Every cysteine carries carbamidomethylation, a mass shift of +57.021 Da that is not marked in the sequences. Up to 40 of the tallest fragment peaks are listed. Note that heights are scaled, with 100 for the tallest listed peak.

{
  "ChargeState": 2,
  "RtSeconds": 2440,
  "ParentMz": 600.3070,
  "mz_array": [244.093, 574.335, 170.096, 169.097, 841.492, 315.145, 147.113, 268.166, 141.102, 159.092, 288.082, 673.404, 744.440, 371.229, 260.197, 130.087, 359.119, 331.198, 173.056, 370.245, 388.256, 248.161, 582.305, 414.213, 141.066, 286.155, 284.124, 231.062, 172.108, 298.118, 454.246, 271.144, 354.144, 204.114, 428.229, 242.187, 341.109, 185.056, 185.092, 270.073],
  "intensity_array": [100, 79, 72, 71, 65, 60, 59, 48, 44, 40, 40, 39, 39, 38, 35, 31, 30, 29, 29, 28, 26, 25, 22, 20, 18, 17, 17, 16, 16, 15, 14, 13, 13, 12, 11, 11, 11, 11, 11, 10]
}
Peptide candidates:
1) AGDDPAVWQLK, probability 99%
Formula: C54H82N14O17; Backbone bonds with an ion: 8 of 10; Source protein: Talin 1 (TLN1, A0A9L0T6A2); Position in protein: 2105-2115; Taxon: Equus caballus; Order taken from the database: A1-D3
Ions assigned: 130.087 = y1-NH3, 141.102 = int PA-CO, 147.113 = y1, 159.092 = immonium W, 169.097 = int PA, 173.056 = int GD, 231.062 = int DD, 242.187 = y2-H2O, 244.093 = b3, 260.197 = y2, 268.166 = int PAV, 284.124 = int DPA, 286.155 = int VW, 288.082 = int GDD, 315.145 = int WQ, 341.109 = b4-H2O, 359.119 = b4, 370.245 = y3-H2O, 371.229 = y3-NH3, 388.256 = y3, 414.213 = int VWQ, 428.229 = int WQL, 454.246 = int PAVW, 574.335 = y4, 582.305 = int PAVWQ, 673.404 = y5, 744.440 = y6, 841.492 = y7

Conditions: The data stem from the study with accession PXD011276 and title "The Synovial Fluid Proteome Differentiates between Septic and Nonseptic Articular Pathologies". The sample originates from Equus caballus. Experimental condition: material: synovial fluid; health: healthy; collection: post mortem, abattoir; extract: ProteoMiner low-abundance protein enrichment, on-bead tryptic digest. Proteins were proteolysed with trypsin. MS/MS acquired on Q Exactive.